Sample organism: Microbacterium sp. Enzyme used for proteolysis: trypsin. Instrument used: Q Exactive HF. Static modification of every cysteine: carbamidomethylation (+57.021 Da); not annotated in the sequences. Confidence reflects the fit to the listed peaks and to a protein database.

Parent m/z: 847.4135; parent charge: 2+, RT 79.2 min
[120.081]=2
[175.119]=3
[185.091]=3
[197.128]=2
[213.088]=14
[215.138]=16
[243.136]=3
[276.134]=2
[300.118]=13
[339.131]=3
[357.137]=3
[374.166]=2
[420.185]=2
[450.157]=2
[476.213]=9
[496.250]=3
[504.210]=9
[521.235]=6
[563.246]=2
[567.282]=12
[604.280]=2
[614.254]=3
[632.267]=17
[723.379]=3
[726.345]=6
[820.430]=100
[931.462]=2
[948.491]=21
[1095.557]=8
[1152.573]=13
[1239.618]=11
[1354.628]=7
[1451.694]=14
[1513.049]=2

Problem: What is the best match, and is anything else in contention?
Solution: ELPDSGFQPGVASSFR
Reliability: 99%

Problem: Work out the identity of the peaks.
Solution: 120.081 [imm F], 175.119 [y1+], 185.091 [PD-CO internal], 213.088 [PD internal], 215.138 [a2+], 243.136 [b2+], 276.134 [FQ internal], 300.118 [PDS internal], 420.185 [SGFQ internal], 496.250 [y4+], 504.210 [PDSGF internal], 567.282 [y5+], 632.267 [PDSGFQ internal], 723.379 [y7+], 726.345 [y14++], 820.430 [y8+], 931.462 [y9-NH3+], 948.491 [y9+], 1095.557 [y10+], 1152.573 [y11+], 1239.618 [y12+], 1354.628 [y13+], 1451.694 [y14+]

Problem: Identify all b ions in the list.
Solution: b2.

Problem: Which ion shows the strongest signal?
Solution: Assignment for m/z 820.430: y8+, i.e. the last 8 residues (PGVASSFR), charge 1+.

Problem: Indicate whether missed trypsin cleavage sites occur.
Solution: Missed cleavages: none.